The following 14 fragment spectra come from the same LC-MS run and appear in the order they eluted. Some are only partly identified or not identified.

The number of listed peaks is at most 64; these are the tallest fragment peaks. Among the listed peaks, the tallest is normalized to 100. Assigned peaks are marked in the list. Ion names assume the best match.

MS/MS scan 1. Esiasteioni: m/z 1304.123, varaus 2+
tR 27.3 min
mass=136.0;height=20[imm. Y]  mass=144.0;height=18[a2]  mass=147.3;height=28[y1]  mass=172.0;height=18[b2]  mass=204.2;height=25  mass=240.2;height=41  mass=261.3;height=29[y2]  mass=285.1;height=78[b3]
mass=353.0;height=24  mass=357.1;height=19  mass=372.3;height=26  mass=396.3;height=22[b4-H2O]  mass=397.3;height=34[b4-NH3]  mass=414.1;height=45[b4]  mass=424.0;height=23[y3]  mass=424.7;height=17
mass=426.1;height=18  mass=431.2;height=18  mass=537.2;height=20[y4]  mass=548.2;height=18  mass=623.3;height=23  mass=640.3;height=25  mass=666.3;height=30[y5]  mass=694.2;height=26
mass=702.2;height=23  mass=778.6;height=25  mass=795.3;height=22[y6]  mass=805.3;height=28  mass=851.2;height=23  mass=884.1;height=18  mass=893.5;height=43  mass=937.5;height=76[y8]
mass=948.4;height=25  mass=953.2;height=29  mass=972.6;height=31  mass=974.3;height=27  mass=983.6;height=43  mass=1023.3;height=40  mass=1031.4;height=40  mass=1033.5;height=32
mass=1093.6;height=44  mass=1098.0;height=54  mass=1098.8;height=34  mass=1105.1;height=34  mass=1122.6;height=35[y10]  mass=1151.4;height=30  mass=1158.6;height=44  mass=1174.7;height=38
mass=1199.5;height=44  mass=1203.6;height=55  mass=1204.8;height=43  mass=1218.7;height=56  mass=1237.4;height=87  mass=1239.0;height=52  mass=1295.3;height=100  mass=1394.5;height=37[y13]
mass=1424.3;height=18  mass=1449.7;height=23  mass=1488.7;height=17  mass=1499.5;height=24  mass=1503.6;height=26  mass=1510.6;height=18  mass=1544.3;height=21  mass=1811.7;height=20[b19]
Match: GNLEKPASTEANGSQNAAAEELYNK selected as M+1 (good); alternatively GNLEKPASTEAN[Deamidated]GSQNAAAEELYNK (speculative)
Either deamidation, or the instrument picked a heavier isotope.
Formula: C108H172N32O43
Intensity explained: 26%
Cleavages seen: 12 of 24
Measured neutral mass: 2606.231 Da (M+1 peak)

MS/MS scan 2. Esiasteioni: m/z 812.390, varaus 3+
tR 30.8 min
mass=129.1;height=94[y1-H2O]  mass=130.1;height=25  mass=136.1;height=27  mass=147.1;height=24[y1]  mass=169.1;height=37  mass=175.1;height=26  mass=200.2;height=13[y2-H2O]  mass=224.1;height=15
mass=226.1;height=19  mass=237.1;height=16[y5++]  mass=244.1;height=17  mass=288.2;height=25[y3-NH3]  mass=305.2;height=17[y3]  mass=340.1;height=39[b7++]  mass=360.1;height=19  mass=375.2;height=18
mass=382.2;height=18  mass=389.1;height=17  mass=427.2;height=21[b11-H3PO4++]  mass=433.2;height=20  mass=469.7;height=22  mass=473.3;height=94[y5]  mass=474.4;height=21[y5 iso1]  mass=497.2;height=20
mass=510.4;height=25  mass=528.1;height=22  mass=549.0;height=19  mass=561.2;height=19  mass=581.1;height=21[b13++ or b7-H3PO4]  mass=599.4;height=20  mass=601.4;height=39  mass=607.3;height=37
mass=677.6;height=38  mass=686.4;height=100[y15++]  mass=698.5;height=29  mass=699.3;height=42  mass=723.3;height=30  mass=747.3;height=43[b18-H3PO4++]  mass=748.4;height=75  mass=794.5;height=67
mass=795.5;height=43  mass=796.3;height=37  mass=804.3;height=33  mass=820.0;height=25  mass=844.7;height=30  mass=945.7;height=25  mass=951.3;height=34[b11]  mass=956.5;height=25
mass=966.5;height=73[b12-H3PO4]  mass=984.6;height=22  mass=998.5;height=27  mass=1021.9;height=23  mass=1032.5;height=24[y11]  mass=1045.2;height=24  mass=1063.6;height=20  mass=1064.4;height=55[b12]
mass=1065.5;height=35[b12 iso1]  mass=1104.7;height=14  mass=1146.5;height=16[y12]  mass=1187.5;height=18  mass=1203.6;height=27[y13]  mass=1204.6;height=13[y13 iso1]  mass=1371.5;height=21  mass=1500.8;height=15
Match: KTGS[Phospho]PGAGGTGIPAGNSTGNSLPASAK (fair); alternatively KTGSPGAGGT[Phospho]GIPAGNSTGNSLPASAK (speculative); alternatively KT[Phospho]GSPGAGGTGIPAGNSTGNSLPASAK (speculative)
Same sequence; the site is what is uncertain.
Measured neutral mass: 2434.148 Da

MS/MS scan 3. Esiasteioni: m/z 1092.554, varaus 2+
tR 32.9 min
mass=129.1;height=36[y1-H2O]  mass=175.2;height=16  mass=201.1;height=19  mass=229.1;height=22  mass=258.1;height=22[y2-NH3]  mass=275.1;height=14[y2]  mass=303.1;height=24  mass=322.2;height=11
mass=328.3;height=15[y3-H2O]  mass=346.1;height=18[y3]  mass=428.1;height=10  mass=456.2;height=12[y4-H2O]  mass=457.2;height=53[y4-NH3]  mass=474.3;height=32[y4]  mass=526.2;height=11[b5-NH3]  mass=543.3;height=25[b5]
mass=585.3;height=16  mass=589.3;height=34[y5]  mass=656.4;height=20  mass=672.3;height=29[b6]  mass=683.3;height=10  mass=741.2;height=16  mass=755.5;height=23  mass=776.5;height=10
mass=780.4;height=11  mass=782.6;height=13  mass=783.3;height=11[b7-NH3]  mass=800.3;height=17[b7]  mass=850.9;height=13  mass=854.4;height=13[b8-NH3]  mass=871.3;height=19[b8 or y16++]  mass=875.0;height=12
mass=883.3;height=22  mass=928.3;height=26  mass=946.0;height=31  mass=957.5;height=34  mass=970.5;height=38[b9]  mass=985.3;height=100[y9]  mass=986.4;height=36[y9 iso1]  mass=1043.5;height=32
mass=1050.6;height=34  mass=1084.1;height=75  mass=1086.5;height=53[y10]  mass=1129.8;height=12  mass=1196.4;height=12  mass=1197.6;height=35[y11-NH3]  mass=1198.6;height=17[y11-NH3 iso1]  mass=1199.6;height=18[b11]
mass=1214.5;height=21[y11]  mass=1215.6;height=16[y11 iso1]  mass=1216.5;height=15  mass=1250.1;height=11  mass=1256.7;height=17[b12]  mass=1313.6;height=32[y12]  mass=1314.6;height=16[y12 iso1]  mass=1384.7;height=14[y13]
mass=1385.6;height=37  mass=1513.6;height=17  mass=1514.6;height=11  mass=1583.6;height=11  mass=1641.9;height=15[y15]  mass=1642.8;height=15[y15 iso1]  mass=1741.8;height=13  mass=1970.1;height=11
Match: KSPMVEQAVQTGPLEN[Deamidated]QAQK (firm)
Formula: C92H154N26O33S
Intensity explained: 55%
Cleavages seen: 12 of 19
Measured neutral mass: 2183.093 Da

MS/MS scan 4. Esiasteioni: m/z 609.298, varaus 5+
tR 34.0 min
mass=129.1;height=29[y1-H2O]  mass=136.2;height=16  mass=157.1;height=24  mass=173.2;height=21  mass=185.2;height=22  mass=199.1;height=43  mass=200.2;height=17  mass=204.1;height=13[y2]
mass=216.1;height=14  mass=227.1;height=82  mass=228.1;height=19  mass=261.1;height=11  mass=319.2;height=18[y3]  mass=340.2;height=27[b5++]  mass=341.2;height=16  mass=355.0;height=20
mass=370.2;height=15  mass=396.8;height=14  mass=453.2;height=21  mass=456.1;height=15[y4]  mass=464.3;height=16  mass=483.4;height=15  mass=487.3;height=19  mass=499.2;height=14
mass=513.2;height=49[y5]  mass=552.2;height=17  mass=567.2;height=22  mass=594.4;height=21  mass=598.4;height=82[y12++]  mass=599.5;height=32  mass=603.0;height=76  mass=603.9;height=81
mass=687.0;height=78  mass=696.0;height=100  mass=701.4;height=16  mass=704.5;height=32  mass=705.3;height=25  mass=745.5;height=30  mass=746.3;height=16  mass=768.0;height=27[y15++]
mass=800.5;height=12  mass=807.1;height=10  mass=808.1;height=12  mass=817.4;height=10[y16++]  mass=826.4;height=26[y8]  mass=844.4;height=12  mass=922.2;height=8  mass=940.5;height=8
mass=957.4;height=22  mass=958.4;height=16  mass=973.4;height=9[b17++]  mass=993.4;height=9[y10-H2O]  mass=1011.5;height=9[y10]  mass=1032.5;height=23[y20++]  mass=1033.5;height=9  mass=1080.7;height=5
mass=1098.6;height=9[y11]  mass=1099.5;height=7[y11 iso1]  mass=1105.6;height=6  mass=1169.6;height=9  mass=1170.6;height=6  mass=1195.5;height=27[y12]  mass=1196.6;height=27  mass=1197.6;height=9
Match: QEHQREN[Deamidated]GQDVSVPELPSGQTVIGHDGK (tentative); alternatively Q[Deamidated]EHQRENGQDVSVPELPSGQTVIGHDGK (speculative); alternatively QEHQRENGQ[Deamidated]DVSVPELPSGQTVIGHDGK (speculative); alternatively QEHQRENGQDVSVPELPSGQTVIGHDGK selected as M+1 (speculative)
Measured neutral mass: 3041.454 Da

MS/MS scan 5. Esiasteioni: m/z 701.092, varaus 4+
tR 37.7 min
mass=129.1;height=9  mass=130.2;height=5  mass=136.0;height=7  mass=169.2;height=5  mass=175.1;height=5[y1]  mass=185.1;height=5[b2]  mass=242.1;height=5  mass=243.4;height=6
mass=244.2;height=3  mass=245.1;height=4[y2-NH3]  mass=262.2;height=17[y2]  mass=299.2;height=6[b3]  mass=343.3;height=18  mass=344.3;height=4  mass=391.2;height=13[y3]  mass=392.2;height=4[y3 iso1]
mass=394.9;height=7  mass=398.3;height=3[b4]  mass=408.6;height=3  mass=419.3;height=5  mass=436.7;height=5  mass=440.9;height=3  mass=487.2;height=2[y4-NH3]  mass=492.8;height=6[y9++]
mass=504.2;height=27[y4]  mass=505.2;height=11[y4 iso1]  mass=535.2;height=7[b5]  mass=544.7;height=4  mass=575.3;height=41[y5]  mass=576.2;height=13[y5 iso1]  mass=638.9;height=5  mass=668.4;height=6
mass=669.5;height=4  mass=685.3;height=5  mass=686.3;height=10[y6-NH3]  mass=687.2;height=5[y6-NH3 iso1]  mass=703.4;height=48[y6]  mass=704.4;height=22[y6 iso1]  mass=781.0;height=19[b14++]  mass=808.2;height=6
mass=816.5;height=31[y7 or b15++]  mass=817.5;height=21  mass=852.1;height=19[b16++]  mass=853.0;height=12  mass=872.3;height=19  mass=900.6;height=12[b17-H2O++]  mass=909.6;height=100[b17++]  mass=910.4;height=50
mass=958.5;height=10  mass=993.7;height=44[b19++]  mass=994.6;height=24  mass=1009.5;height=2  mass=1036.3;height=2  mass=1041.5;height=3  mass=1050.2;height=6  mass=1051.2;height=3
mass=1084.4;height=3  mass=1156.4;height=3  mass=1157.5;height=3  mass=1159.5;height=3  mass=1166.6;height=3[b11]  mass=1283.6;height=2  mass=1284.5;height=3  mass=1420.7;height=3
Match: LANVHQATSEN[Deamidated]HEQAADPAIQALESR (fair); alternatively LANVHQ[Deamidated]ATSENHEQAADPAIQALESR (speculative); alternatively LANVHQATSENHEQ[Deamidated]AADPAIQALESR (speculative)
Same sequence; the site is what is uncertain.
Measured neutral mass: 2800.339 Da

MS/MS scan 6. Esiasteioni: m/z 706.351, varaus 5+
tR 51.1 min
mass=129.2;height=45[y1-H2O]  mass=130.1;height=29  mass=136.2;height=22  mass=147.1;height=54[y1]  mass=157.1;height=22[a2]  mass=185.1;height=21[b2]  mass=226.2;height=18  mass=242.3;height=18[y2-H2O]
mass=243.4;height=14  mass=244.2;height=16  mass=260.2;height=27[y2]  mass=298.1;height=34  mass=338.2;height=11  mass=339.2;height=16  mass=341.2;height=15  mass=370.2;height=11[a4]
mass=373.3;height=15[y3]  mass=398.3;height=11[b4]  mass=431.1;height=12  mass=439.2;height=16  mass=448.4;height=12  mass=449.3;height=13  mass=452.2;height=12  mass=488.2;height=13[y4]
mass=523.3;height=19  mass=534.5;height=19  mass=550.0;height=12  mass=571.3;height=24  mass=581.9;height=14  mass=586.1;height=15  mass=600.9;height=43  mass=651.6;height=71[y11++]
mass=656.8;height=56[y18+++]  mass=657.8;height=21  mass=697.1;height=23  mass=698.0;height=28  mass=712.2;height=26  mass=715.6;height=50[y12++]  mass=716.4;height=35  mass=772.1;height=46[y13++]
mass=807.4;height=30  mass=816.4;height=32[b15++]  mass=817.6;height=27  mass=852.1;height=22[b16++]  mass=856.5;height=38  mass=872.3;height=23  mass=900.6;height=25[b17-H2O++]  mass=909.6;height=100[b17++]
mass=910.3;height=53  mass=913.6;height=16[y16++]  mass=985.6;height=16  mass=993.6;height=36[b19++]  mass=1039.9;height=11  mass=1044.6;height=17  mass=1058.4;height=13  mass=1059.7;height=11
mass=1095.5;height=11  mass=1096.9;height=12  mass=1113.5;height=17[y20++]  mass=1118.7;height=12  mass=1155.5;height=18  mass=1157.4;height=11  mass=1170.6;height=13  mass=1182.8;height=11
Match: LANVHQATSENHEQ[Deamidated]AADPAIQALESRQEDILK (tentative); alternatively LANVHQATSEN[Deamidated]HEQAADPAIQALESRQEDILK (speculative)
Same sequence; the site is what is uncertain.
Measured neutral mass: 3526.719 Da

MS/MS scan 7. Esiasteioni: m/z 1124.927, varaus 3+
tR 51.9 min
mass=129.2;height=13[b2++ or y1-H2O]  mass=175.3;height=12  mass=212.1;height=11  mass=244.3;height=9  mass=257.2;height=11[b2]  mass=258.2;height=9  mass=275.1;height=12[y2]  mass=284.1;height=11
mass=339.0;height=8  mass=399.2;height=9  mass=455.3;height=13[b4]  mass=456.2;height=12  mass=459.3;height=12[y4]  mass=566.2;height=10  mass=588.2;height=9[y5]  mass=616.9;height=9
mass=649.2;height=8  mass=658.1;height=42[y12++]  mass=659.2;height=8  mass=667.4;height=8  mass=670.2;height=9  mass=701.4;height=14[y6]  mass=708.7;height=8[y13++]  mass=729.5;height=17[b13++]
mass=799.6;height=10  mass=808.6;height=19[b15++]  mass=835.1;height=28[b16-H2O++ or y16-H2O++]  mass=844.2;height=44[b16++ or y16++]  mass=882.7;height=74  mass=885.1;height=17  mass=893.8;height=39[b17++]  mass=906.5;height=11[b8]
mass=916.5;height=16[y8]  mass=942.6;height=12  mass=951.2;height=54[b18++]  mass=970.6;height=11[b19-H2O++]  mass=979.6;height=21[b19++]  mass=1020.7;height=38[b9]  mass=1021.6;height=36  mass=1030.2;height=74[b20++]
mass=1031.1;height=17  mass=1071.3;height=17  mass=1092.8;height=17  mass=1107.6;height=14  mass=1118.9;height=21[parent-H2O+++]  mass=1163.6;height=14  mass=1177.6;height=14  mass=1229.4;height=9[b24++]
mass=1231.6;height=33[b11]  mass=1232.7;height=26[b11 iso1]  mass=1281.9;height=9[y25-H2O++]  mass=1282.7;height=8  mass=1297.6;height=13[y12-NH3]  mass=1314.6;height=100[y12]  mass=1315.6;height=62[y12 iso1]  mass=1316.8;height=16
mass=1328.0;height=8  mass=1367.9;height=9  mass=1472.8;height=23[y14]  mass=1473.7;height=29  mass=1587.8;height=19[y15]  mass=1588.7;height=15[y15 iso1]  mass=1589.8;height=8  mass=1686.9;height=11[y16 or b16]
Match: KKPTPIQLNPNPEGTAVN[Deamidated]GTPTAETNLEALQK (fair); alternatively KKPTPIQLN[Deamidated]PNPEGTAVNGTPTAETNLEALQK (speculative); alternatively KKPTPIQLNPN[Deamidated]PEGTAVNGTPTAETNLEALQK (speculative)
Same sequence; the site is what is uncertain.
Measured neutral mass: 3371.759 Da

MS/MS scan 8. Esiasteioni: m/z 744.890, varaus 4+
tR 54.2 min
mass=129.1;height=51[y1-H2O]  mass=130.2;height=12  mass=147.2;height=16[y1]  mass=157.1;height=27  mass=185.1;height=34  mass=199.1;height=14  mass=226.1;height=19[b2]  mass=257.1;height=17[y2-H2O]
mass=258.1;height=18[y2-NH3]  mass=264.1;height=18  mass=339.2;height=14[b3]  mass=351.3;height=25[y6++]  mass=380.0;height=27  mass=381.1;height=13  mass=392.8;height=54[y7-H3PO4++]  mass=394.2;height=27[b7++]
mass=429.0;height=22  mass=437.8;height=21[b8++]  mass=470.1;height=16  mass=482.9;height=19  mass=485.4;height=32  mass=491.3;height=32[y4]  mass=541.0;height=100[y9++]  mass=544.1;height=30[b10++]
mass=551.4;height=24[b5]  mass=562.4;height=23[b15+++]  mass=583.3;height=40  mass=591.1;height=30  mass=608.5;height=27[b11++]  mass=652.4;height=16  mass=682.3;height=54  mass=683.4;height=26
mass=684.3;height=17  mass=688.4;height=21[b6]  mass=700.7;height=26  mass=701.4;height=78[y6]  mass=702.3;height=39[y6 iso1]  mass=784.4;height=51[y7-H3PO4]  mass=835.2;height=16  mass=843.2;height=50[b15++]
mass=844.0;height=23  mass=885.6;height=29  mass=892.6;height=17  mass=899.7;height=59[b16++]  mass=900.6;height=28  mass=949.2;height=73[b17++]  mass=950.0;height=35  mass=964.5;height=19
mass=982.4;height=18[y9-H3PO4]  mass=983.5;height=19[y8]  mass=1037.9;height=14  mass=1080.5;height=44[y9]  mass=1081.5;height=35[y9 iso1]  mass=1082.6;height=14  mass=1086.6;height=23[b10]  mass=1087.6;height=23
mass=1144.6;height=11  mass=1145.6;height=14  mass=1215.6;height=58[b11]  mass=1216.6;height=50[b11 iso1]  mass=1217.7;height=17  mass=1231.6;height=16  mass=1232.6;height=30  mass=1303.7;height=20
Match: KPLPDHVSIVEPKDEIVPTT[Phospho]PISEQK (good)
Formula: C130H215N32O45P
Intensity explained: 59%
Cleavages seen: 15 of 25
Measured neutral mass: 2975.531 Da

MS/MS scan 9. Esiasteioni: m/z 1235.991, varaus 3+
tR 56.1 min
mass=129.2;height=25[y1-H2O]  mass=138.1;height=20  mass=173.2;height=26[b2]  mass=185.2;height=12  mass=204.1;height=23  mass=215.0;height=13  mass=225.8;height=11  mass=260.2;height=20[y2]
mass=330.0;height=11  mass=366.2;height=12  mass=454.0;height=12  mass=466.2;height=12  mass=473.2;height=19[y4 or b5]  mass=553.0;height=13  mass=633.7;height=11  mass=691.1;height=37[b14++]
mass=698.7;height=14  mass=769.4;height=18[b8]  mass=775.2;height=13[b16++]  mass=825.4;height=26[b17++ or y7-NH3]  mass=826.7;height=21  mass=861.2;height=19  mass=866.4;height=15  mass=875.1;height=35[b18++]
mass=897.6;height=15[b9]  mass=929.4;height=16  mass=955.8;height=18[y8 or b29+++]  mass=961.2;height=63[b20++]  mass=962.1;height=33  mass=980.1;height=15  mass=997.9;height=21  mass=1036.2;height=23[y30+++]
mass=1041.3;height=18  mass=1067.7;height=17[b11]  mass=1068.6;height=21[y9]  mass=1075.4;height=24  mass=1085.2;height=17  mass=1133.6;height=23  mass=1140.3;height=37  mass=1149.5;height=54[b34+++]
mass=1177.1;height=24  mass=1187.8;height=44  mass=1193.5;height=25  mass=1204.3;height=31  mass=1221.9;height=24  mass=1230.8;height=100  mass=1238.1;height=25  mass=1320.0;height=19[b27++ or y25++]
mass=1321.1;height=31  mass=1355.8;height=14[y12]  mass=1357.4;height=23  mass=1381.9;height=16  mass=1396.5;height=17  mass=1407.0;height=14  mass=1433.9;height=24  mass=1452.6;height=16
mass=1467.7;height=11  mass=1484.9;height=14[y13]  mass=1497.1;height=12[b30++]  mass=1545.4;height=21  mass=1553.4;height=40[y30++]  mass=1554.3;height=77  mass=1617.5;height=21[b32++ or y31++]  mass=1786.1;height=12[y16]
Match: TAVSNKPAQGIGKKPATVGN[Deamidated]GEDESAELIQQINVLK (good)
Formula: C159H269N45O56
Intensity explained: 37%
Cleavages seen: 14 of 35
Measured neutral mass: 3704.951 Da

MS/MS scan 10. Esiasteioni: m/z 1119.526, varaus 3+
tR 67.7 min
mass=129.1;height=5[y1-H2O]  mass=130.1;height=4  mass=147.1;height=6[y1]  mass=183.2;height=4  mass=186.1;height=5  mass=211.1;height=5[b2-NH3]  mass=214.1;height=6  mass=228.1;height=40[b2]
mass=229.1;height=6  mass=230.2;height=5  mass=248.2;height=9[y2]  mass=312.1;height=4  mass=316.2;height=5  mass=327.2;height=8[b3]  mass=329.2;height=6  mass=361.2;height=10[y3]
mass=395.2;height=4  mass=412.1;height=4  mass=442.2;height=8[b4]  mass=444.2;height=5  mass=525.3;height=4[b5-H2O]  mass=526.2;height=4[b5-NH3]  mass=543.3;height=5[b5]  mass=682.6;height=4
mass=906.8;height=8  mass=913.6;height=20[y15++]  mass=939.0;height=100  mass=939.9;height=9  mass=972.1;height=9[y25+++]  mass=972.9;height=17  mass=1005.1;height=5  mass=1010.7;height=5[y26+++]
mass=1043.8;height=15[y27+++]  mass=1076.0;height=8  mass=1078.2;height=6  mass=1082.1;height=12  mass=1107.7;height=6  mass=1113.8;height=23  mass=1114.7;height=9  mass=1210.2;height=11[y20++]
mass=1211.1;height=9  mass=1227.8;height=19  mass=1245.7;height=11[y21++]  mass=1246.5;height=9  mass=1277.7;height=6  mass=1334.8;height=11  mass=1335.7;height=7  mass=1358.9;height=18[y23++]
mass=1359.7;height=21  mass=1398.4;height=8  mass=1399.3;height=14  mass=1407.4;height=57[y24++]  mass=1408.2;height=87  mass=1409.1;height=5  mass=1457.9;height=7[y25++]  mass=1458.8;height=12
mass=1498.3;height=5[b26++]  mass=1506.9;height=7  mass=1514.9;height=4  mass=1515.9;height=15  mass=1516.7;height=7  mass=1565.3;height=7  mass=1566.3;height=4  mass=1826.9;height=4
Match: INVDTPPEAHQNVDFGGSDRWWEQTDLTK selected as M+1 (fair)
Measured neutral mass: 3355.556 Da (M+1 peak)

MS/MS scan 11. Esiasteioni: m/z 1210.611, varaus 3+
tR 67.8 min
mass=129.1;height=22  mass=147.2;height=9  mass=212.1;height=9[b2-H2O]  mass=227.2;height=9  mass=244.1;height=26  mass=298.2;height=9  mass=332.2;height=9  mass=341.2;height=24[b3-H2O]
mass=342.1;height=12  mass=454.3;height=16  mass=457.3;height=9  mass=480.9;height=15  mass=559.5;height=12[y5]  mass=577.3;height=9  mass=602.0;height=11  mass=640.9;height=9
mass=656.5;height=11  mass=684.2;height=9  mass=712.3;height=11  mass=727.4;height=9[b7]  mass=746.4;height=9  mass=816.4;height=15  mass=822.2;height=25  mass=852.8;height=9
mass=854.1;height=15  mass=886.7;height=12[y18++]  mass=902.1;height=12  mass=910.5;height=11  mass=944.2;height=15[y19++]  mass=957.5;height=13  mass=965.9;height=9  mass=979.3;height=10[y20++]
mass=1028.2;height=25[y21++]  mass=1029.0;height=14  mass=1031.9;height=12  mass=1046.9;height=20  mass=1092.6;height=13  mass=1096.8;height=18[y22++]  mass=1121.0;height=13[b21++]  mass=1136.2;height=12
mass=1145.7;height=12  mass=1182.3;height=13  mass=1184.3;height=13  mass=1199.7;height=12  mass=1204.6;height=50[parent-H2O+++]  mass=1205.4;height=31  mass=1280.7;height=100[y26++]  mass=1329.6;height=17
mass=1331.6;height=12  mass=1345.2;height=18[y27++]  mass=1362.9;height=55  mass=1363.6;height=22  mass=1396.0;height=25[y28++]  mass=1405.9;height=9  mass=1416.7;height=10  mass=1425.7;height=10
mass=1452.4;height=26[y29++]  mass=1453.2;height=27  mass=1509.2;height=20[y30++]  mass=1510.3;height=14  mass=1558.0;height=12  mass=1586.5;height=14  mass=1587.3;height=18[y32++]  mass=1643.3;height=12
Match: QTEVGVLLTEPGTLHPADEPRTDGGGAAADN[Deamidated]GITIR (fair)
Measured neutral mass: 3628.811 Da

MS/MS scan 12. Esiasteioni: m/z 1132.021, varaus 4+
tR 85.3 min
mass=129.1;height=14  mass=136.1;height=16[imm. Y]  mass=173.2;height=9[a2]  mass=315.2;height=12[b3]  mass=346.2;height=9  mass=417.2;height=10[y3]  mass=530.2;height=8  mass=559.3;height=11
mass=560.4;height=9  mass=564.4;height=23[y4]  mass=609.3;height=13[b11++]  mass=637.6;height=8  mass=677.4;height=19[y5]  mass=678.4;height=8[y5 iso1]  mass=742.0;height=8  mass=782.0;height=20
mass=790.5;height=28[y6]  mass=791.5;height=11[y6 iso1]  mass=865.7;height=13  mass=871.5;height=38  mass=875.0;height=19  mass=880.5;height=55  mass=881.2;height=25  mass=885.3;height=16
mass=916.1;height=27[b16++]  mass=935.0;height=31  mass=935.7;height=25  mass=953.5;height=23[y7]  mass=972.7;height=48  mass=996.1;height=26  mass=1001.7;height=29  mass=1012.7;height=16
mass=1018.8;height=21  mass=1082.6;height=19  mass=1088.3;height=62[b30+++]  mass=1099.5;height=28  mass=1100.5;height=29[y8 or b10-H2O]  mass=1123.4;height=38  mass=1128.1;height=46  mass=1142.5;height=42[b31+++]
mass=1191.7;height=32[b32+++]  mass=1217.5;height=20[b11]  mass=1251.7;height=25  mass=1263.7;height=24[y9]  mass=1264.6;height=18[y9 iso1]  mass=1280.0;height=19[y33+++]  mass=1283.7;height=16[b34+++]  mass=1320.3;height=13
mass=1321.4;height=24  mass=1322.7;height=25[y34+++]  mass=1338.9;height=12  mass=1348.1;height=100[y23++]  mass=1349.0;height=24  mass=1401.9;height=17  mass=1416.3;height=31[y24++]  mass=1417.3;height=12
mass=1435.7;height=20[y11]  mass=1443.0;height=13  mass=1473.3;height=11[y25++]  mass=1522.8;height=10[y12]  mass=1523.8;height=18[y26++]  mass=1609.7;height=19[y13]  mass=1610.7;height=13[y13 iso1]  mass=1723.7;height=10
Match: VTNMNKDEDAVVYTLHPN[Deamidated]CQGGDHYLSSGDYFYIIFQNR (speculative); alternatively VTNMNKDEDAVVYTLHPNCQGGDHYLSSGDYFYIIFQNR selected as M+1 (speculative); alternatively VTNMNKDEDAVVYTLHPNCQ[Deamidated]GGDHYLSSGDYFYIIFQNR (speculative)
Measured neutral mass: 4524.055 Da

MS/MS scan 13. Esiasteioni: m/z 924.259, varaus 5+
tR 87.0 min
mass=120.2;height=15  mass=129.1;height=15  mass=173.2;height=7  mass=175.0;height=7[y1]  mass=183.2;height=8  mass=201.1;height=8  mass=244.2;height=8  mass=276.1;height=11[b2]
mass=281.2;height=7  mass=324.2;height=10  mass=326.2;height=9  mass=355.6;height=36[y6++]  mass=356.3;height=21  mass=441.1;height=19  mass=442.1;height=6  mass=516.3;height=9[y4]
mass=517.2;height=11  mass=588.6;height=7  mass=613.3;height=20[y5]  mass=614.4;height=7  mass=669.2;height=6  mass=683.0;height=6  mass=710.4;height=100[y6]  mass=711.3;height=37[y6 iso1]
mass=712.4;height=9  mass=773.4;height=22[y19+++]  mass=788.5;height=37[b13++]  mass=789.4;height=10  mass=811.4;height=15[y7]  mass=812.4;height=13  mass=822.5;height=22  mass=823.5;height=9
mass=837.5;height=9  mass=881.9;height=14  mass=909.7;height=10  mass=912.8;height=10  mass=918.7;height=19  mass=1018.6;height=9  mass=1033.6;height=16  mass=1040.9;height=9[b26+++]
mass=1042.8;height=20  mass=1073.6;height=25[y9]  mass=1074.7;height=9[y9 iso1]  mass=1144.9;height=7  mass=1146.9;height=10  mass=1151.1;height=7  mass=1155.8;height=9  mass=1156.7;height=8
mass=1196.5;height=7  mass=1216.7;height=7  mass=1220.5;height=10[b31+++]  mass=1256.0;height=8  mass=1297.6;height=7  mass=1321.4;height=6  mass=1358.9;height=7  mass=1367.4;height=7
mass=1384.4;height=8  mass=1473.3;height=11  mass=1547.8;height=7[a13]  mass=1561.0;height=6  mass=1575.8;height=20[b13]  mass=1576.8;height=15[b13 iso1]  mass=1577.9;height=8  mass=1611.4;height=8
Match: FQKPIERIEDDGFPPESSLNYELEREVPLDDFTPPNNLR selected as M+1 (tentative); alternatively FQKPIERIEDDGFPPESSLN[Deamidated]YELEREVPLDDFTPPNNLR (speculative); alternatively FQKPIERIEDDGFPPESSLNYELER[Deamidated]EVPLDDFTPPNNLR (speculative)
Measured neutral mass: 4616.259 Da (M+1 peak)

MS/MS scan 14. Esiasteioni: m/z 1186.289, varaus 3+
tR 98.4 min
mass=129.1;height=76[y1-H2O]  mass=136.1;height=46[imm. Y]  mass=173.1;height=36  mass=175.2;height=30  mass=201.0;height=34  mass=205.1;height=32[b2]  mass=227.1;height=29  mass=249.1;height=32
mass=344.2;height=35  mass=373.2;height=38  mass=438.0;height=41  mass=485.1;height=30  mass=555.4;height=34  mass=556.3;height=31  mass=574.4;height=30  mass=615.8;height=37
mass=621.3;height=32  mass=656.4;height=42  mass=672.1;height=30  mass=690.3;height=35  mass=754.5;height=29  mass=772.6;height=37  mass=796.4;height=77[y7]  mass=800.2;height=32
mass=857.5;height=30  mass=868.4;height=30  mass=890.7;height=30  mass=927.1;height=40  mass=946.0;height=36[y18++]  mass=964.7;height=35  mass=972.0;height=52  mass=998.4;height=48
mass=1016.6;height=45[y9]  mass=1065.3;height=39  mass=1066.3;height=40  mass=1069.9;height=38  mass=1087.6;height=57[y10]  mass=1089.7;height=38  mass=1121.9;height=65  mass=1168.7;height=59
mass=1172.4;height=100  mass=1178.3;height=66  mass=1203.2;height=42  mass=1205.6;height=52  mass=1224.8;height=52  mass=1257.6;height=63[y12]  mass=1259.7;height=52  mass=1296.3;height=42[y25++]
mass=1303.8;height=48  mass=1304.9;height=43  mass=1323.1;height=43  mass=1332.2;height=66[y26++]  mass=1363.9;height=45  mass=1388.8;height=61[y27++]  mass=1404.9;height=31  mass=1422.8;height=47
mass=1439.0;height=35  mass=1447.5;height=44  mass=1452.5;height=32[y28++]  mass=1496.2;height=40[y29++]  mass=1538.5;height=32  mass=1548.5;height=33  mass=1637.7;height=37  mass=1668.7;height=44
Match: GM[Oxidation]PTYSQLAATSLLSQQYAASLGLAGYPSIPVRK selected as M+1 (fair); alternatively GM[Oxidation]PTYSQLAATSLLSQ[Deamidated]QYAASLGLAGYPSIPVRK (speculative)
Either deamidation, or the instrument picked a heavier isotope.
Measured neutral mass: 3555.845 Da (M+1 peak)

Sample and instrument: Sample from Xenopus laevis. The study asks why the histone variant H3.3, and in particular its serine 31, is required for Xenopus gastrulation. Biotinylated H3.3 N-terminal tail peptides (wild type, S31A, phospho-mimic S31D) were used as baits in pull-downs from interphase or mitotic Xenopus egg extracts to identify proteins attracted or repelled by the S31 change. Sample conditions: material: egg extract; extract: biotinylated H3.3 N-terminal tail peptide pull-down, streptavidin beads. Enzyme: trypsin. Recorded with HCD fragmentation (instrument: Orbitrap Fusion). The fragment scans are low resolution (about ±0.5 m/z).